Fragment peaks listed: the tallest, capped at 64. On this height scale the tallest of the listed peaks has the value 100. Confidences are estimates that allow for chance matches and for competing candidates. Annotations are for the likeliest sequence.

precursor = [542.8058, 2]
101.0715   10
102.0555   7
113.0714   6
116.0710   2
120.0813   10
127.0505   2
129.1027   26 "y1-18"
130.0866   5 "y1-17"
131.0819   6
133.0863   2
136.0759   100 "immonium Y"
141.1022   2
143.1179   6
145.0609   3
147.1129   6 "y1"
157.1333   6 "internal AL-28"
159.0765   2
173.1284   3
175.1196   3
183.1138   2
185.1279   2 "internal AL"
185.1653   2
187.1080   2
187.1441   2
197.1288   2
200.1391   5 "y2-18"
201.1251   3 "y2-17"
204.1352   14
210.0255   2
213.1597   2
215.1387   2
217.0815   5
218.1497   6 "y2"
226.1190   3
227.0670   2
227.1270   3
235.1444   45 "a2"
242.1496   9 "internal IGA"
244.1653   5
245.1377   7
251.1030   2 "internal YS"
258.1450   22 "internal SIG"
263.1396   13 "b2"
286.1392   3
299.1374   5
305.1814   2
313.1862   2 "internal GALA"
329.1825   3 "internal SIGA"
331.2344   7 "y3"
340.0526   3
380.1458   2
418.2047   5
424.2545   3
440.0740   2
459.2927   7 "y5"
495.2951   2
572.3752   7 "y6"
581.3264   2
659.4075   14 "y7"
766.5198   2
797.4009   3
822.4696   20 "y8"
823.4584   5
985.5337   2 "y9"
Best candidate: VYYSIGALAK [firm]
Molecular formula: C52H81N11O14 | Mass error: +0.6 ppm | Explained intensity: 67% | Bond coverage: 8 of 9 | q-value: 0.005 | Order not shown by the fragments: G6-A7

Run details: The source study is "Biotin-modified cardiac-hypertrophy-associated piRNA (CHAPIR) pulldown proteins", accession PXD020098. The sample comes from Mus musculus. The study asks how a cardiac-hypertrophy-associated piRNA (CHAPIR) regulates cardiomyocyte hypertrophy by identifying its protein partners. Cardiomyocytes were transfected with 3'-biotinylated CHAPIR or a negative control RNA, and streptavidin pull-downs were resolved by SDS-PAGE and the whole lanes analysed by LC-MS/MS. Only the CHAPIR pull-down run is deposited here. Sample conditions: material: cardiomyocytes; treatment: biotinylated CHAPIR piRNA pull-down; time: 48 h after transfection; extract: streptavidin bead pull-down, whole gel lane. Digestion: trypsin. Source instrument: Q Exactive.